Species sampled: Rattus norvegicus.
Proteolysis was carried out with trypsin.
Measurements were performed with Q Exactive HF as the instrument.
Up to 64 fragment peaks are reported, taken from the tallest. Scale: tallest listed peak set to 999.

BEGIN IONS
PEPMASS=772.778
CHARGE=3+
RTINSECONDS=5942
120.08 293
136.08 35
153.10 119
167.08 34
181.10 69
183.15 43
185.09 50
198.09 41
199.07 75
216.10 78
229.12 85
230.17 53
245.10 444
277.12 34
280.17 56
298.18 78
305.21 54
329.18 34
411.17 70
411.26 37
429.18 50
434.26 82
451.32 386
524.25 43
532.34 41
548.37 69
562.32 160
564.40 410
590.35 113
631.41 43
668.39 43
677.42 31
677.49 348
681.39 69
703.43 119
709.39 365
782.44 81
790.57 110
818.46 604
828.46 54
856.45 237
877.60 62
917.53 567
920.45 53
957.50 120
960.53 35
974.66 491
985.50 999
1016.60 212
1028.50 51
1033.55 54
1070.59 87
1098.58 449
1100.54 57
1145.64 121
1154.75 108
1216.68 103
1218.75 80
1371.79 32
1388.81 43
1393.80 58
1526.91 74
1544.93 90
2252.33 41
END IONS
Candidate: (+304.21)-EQFFEIPM(+15.99)PSIILK(+304.21)
Probability: 99%
Calculated monoisotopic mass: 2315.3096 Da
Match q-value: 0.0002
Protein: Lysophospholipase D GDPD1 (Gdpd1, Q0VGK4)
Position in protein: 224-237
Neutral mass: 2315.312 Da
Marked peaks:
* 120.08 = Imm-F
* 167.08 = int(PS-H2O)
* 185.09 = int(PS)
* 245.10 = int(PM(+15.99))
* 277.12 = int(FE)
* 280.17 = int(PSI-H2O)
* 298.18 = int(PSI)
* 305.21 = cleaved tag
* 411.26 = int(PSII)
* 429.18 = int(PM(+15.99)PS)
* 434.26 = b_1
* 451.32 = y_1
* 562.32 = b_2
* 564.40 = y_2
* 677.49 = y_3
* 681.39 = a_3
* 709.39 = b_3
* 790.57 = y_4
* 828.46 = a_4
* 856.45 = b_4
* 877.60 = y_5
* 957.50 = a_5
* 974.66 = y_6
* 985.50 = b_5
* 1070.59 = a_6
* 1098.58 = b_6
* 1154.75 = y_8-CH4SO
* 1218.75 = y_8